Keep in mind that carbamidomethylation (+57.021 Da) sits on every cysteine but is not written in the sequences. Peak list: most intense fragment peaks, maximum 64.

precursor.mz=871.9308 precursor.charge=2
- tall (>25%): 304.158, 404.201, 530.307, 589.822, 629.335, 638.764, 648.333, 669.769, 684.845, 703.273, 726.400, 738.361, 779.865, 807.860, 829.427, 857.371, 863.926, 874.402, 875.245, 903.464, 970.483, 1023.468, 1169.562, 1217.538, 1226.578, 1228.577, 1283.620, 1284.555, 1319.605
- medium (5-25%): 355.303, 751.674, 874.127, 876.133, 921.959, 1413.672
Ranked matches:
1. AIQFGGAENEAETLHR: probable
Chemical formula: C74H115N23O26
Calculated mass: 1741.8384 Da
Mass error: +5.0 ppm
Matched intensity: 22%
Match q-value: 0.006
Protein match: Cell division coordinator CpoB (NEF87_003542, A0ABY6HY65)
Protein positions: 132-147
Organism: Candidatus Lokiarchaeum
Residues the ladder does not order: A1-I2, Q3-F4, A7-E10, A11-E12, T13-R16
Labelled peaks: {"y6": 726.400, "y14^2": 779.865, "y10": 1169.562, "b12": 1217.538, "y11": 1226.578, "y12": 1283.620, "b14-18": 1413.672}

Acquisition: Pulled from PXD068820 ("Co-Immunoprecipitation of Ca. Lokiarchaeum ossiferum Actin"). Organism(s): Candidatus Lokiarchaeum ossiferum. Sample conditions: material: formaldehyde-crosslinked cell lysate; treatment: anti-Lokiactin antibody pull-down; extract: immunoprecipitation, on-bead digest. The enzyme used for digestion was trypsin. Instrument | timsTOF HT.